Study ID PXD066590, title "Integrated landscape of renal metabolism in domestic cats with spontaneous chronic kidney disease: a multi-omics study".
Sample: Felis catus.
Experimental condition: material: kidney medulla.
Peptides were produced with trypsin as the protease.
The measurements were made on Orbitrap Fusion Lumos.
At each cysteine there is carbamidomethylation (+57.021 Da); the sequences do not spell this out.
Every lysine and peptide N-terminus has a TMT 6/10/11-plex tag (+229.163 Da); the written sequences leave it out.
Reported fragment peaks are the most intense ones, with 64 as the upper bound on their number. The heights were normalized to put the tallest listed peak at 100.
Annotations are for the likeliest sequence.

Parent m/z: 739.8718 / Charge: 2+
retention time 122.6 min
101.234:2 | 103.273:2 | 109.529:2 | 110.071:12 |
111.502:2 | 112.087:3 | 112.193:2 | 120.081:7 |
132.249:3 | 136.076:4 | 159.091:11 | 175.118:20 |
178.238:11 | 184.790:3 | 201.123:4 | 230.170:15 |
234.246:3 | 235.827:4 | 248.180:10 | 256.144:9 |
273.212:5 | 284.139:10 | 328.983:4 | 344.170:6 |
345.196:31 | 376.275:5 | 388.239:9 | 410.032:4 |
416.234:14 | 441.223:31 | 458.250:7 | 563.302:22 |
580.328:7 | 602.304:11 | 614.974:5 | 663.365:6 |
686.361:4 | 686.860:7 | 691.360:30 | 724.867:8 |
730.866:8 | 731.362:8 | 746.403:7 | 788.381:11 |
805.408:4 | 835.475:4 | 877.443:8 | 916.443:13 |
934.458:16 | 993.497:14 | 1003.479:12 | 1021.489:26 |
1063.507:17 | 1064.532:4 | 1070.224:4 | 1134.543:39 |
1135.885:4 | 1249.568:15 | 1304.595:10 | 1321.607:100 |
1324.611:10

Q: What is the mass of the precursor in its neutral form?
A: Result 1477.729 Da; calc: (m/z − 1.00728) × 2.

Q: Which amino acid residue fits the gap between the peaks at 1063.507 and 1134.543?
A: The separation is 71.036, consistent with alanine (A) at residue mass 71.037.

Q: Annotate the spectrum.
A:
175.118,y1 +R
458.250,y3 +PW
602.304,y5 +GS
788.381,y6 +W
916.443,y7 +Q
1063.507,y8 +F
1134.543,y9 +A
345.196,b1 +D
416.234,b2 +A
563.302,b3 +F
691.360,b4 +Q
877.443,b5 +W
934.458,b6 +G
1021.489,b7 +S
344.170,y2-NH3
441.223,y3-NH3
1003.479,b7-H2O
388.239,a2
663.365,a4
993.497,a7
730.866,prec-H2O++
731.362,prec-NH3++
256.144,int(PW-CO)
284.139,int(PW)
112.087,imm R-NH3
120.081,imm F
159.091,imm W
230.170,tag ion

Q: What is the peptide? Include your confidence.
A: DAFQWGSPWR - 99%

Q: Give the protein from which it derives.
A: Aldehyde dehydrogenase domain-containing protein (ALDH2, A0ABI8ADG5), residues 85 to 94.